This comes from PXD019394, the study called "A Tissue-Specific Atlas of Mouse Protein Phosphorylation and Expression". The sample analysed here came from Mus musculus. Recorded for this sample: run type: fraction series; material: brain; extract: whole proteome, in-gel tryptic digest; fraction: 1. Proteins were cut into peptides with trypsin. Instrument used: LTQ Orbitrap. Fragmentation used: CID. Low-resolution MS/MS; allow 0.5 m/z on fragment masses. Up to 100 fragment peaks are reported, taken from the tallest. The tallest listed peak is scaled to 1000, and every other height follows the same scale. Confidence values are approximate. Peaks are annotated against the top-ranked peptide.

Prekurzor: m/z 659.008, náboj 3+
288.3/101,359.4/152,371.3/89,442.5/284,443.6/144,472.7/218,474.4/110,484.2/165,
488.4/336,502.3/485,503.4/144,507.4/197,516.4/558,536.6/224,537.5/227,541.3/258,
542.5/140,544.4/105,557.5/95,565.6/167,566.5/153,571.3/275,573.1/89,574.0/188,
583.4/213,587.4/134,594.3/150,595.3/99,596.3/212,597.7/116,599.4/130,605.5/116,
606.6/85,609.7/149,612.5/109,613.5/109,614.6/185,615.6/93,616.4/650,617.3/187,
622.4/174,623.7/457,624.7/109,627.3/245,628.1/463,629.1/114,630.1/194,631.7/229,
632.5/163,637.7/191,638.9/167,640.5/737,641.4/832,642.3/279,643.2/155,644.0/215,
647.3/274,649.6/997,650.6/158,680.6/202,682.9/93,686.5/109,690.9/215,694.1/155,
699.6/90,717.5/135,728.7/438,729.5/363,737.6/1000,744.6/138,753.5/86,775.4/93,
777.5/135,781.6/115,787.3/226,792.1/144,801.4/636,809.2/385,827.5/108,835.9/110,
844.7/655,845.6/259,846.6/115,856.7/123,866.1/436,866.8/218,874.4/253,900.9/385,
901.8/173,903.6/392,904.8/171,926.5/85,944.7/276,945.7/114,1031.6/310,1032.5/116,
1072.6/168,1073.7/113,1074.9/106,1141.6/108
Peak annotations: 288.3 is y2; 488.4 is y4; 616.4 is y5; 729.5 is y6; 903.6 is y7; 1031.6 is y8; 516.4 is y8 2+; 630.1 is y10 2+; 694.1 is y11 2+; 737.6 is y12 2+; 787.3 is y13 2+; 866.1 is y15 2+; 502.3 is b5; 717.5 is b7; 1072.6 is b10; 623.7 is b11 2+; 680.6 is b12 2+; 744.6 is b13 2+; 809.2 is b14 2+; 844.7 is b15 2+; 900.9 is b16 2+; 599.4 is y5-NH3; 359.4 is y3 or b7 2+; 503.4 is b5 isotope; 617.3 is y5 isotope; 904.8 is y7 isotope; 1032.5 is y8 isotope; 1073.7 is b10 isotope
Likeliest peptide: MLSAVSQQVQC(pam)IQEALR (confidence 90%)
Elemental formula: C82H143N25O27S2
Theoretical neutral mass: 1974.0027 Da
Backbone bonds with an ion: 13 of 16
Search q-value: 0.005
Protein: Cytoplasmic dynein 1 heavy chain 1 (Dync1h1, Q9JHU4)
Residues: 1965-1981
Organism: Mus musculus
Residues the ladder does not order: M1-L2, S3-A4, Q8-V9